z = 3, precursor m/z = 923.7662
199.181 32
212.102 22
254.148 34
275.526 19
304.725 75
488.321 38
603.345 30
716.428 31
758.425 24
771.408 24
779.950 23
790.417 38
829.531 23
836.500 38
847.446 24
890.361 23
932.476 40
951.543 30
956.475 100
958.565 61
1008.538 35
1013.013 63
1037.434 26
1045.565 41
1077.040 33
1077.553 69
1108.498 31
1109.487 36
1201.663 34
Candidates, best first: {"SRELDEC[Carbamidomethyl]FAQANDQM[Oxidation]EILDSLIR": 0.90}
Elemental formula: C114H185N33O43S2 | Calculated monoisotopic mass: 2768.2745 Da | Precursor mass error: +0.8 ppm | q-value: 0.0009 | Source protein: Desmoplakin (DSP, P15924) | Taxon: Homo sapiens | Measured neutral mass: 2768.277 Da | Stretches of unproven order: S1-C7, A9-M15, E16-I17, S20-R23
Ion assignments: 488.321 = y(4); 603.345 = y(5); 716.428 = y(6); 958.565 = y(8); 890.361 = b(7); 1037.434 = b(8)

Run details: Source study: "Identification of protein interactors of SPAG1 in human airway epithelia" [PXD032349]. Biological source: Homo sapiens. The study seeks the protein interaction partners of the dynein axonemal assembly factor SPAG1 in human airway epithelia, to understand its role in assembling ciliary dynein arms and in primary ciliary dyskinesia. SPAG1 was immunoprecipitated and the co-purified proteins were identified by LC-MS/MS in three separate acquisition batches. The digest was prepared with trypsin. The instrument in this experiment was Q Exactive HF; ions were fragmented by HCD.